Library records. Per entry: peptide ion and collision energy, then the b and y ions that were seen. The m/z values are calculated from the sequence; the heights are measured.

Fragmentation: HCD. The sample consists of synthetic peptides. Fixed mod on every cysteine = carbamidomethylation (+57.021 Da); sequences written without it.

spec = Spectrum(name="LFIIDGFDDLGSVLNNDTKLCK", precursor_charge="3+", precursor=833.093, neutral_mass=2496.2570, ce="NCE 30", peak_mz=np.array([147.113, 261.160, 307.143, 374.244, 420.228, 487.328, 496.745, 548.323, 553.287, 602.355, 649.370, 674.848, 731.390, 764.397, 788.904, 846.417, 878.440, 919.951, 948.462, 992.483, 1005.975, 1062.518, 1105.567, 1119.060, 1192.594, 1204.635, 1291.667, 1348.689, 1461.773, 1576.800, 1691.827]), intensity=np.array([4, 100, 16, 41, 9, 4, 2, 4, 2, 2, 10, 6, 7, 4, 8, 13, 7, 7, 39, 20, 61, 41, 21, 22, 3, 7, 6, 18, 4, 3, 2]), ion=["y1", "b2", "y2", "b3", "y3", "b4", "y8^2", "y4", "y9^2", "b5", "y5", "y12^2", "y13^2", "y6", "y14^2", "y15^2", "y7", "y16^2", "y17^2", "y8", "y18^2", "y19^2", "y9", "y20^2", "y21^2", "y10", "y11", "y12", "y13", "y14", "y15"])

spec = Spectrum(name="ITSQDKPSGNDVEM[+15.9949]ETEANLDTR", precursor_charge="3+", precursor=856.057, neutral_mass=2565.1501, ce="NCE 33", peak_mz=np.array([175.119, 215.139, 276.167, 391.194, 504.278, 545.257, 572.267, 618.321, 673.352, 689.358, 818.400, 857.436, 919.448, 1028.501, 1048.491, 1143.528, 1176.516, 1195.526, 1196.526, 1242.596, 1324.568, 1371.639]), intensity=np.array([11, 38, 100, 20, 13, 7, 13, 25, 5, 56, 43, 3, 42, 8, 24, 11, 7, 10, 5, 10, 7, 6]), ion=["y1", "b2", "y2", "y3", "y4", "b5", "b11^2", "y5", "b6", "y6", "y7", "b8", "y8", "b10", "y9", "b11", "y21^2", "y10", "b22^2", "b12", "y11", "b13"])

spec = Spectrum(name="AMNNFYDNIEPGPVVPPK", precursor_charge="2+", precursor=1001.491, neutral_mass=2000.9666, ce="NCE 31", peak_mz=np.array([147.113, 203.085, 244.166, 317.128, 341.218, 431.171, 440.287, 578.239, 636.408, 790.482, 919.525, 1032.609, 1146.652, 1261.679, 1424.742]), intensity=np.array([2, 2, 17, 2, 100, 3, 6, 7, 2, 32, 11, 3, 6, 9, 3]), ion=["y1", "b2", "y2", "b3", "y3", "b4", "y4", "b5", "y6", "y8", "y9", "y10", "y11", "y12", "y13"])

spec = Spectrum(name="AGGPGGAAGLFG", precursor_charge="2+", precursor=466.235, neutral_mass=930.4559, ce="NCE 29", peak_mz=np.array([129.066, 186.087, 223.108, 283.140, 340.162, 397.183, 468.220, 539.257, 596.279, 709.363]), intensity=np.array([2, 2, 100, 6, 8, 11, 14, 7, 33, 65]), ion=["b2", "b3", "y2", "b4", "b5", "b6", "b7", "b8", "b9", "b10"])

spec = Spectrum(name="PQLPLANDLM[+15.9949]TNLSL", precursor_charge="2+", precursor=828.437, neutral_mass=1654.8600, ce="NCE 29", peak_mz=np.array([132.102, 219.134, 226.119, 332.218, 339.203, 436.255, 547.309, 549.340, 620.377, 694.344, 734.420, 849.446, 922.455, 962.531, 1109.566, 1210.614, 1317.672, 1324.657]), intensity=np.array([5, 26, 98, 5, 100, 7, 2, 27, 33, 2, 18, 25, 1, 22, 14, 4, 4, 13]), ion=["y1", "y2", "b2", "y3", "b3", "b4", "y5", "b5", "b6", "y6", "b7", "b8", "y8", "b9", "b10", "b11", "y12", "b12"])

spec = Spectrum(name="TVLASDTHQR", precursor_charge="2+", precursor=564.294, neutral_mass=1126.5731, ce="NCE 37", peak_mz=np.array([175.119, 201.123, 303.178, 314.207, 372.175, 407.694, 440.236, 464.236, 541.284, 656.311, 743.343, 814.380, 927.464]), intensity=np.array([23, 97, 11, 16, 17, 18, 12, 8, 66, 15, 70, 94, 100]), ion=["y1", "b2", "y2", "b3", "y6^2", "y7^2", "y3", "y8^2", "y4", "y5", "y6", "y7", "y8"])

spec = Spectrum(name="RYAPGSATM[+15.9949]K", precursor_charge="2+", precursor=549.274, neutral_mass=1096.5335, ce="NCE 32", peak_mz=np.array([147.113, 294.148, 391.209, 395.196, 402.704, 545.283, 632.315, 703.352, 707.339, 804.400, 951.435]), intensity=np.array([100, 56, 59, 30, 17, 22, 39, 87, 23, 92, 42]), ion=["y1", "y2", "b3", "y3", "b8^2", "b5", "b6", "b7", "y7", "b8", "b9"])

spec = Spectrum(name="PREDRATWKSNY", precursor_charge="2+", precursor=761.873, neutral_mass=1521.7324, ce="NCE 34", peak_mz=np.array([182.081, 254.161, 296.124, 383.156, 383.204, 413.712, 498.231, 506.752, 511.251, 570.799, 614.315, 654.332, 671.337, 697.330, 713.347, 725.369, 798.378, 869.415, 1012.496, 1025.516, 1140.543, 1269.586]), intensity=np.array([16, 33, 9, 3, 20, 2, 100, 5, 24, 64, 11, 14, 57, 9, 20, 3, 4, 5, 14, 57, 18, 21]), ion=["y1", "b2", "y2", "y3", "b3", "b7^2", "b4", "b8^2", "y4", "b9^2", "b10^2", "b5", "b11^2", "y5", "y11^2", "b6", "y6", "y7", "b8", "y8", "y9", "y10"])

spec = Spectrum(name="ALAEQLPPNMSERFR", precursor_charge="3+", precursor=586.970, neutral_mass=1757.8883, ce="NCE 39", peak_mz=np.array([175.119, 185.128, 256.166, 322.187, 470.227, 478.288, 518.753, 567.280, 623.822, 687.851, 752.372, 787.891, 939.447, 1036.499, 1133.552]), intensity=np.array([35, 40, 5, 3, 3, 5, 44, 100, 19, 3, 4, 11, 4, 12, 14]), ion=["y1", "b2", "b3", "y2", "y7^2", "y3", "y8^2", "y9^2", "y10^2", "y11^2", "y12^2", "y13^2", "y7", "y8", "y9"])

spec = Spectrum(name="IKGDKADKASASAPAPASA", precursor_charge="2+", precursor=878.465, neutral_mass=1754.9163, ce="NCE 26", peak_mz=np.array([177.087, 242.186, 248.124, 345.177, 414.235, 416.214, 513.267, 542.330, 584.304, 586.817, 622.336, 670.862, 671.336, 706.381, 728.394, 742.373, 754.907, 757.876, 790.426, 821.923, 829.405, 833.942, 856.489, 900.442, 927.526, 1014.558, 1028.537, 1085.595, 1143.564, 1172.627, 1214.601, 1243.664, 1340.717, 1342.696, 1411.754, 1514.745]), intensity=np.array([3, 4, 2, 100, 7, 5, 59, 5, 10, 1, 8, 6, 6, 46, 11, 3, 10, 10, 49, 5, 5, 39, 7, 4, 8, 4, 7, 9, 3, 10, 5, 51, 2, 4, 49, 4]), ion=["y2", "b2", "y3", "y4", "b4", "y5", "y6", "b5", "y7", "b12^2", "b13^2", "b14^2", "y8", "b15^2", "b7", "y9", "b16^2", "y17^2", "b17^2", "y18^2", "y10", "b18^2", "b8", "y11", "b9", "b10", "y12", "b11", "y13", "b12", "y14", "b13", "b14", "y15", "b15", "y17"])